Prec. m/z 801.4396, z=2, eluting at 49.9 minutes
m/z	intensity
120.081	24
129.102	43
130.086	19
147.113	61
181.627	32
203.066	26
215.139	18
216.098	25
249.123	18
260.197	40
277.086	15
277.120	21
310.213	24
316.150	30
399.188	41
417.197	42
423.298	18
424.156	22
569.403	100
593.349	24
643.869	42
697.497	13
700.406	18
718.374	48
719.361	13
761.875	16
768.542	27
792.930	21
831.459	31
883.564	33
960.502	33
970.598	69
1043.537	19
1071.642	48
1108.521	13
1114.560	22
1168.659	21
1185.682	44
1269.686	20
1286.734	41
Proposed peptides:
1) SDITNTSDAKPLVLK (confident, 99%)
Formula: C69H120N18O25; Precursor mass error: -1.6 ppm; Share of listed intensity explained: 72%; Bonds covered: 11 of 14; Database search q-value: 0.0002; Neutral mass: 1600.865 Da
Fragment annotation: 569.403 is y5, 970.598 is y9, 147.113 is y1, 1071.642 is y10, 1185.682 is y11, 129.102 is y1-H2O, 417.197 is b4, 643.869 is y12²⁺, 1286.734 is y12, 399.188 is b4-H2O, 260.197 is y2, 883.564 is y8, 316.150 is b3, 768.542 is y7, 203.066 is b2, 216.098 is int. TN, 593.349 is y11²⁺, 310.213 is int. PLV, 792.930 is parent-NH3²⁺, 1168.659 is y11-NH3, 130.086 is y1-NH3, 215.139 is int. IT, 700.406 is y13²⁺, 423.298 is int. PLVL, 697.497 is y6

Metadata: Taxonomy: Arabidopsis thaliana. Recorded for this sample: genotype: DCS3 overexpression (HA tag); treatment: immunoprecipitation bait DCS3 (HA tag). Proteolysis: trypsin. For these measurements the instrument was Orbitrap Fusion and fragmentation was done by HCD.